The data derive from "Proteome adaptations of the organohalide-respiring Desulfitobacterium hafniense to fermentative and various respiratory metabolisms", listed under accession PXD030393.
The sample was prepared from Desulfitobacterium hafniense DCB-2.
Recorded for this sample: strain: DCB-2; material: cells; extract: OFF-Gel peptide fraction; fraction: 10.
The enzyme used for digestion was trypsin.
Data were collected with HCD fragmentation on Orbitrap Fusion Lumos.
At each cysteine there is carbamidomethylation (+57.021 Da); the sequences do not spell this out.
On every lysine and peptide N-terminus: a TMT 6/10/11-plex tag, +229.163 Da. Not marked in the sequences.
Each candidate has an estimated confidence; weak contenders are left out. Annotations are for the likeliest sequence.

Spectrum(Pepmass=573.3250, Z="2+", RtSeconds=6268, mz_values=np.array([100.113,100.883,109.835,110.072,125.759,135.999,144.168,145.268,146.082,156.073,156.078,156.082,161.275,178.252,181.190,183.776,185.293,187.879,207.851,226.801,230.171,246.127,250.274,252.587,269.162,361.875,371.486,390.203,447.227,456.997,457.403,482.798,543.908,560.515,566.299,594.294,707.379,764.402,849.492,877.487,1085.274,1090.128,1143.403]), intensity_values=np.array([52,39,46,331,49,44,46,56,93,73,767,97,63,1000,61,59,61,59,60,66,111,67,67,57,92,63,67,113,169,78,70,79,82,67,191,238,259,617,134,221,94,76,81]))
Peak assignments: 156.078 (y1 +H) | 269.162 (y2 +L) | 390.203 (b1 +C) | 447.227 (b2 +G) | 594.294 (b3 +F) | 707.379 (b4 +L) | 764.402 (b5 +G) | 877.487 (b6 +L) | 566.299 (a3) | 849.492 (a6) | 110.072 (imm. H) | 230.171 (whole tag)
What it could be:
#1 CGFLGLLH [99%]
Formula: C50[13C]4H85N12[15N]O12S; Matched intensity: 52%; Bonds covered: 7 of 7; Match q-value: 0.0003; Precursor neutral mass: 1144.635 Da; Peptide ends: one end was not made by the enzyme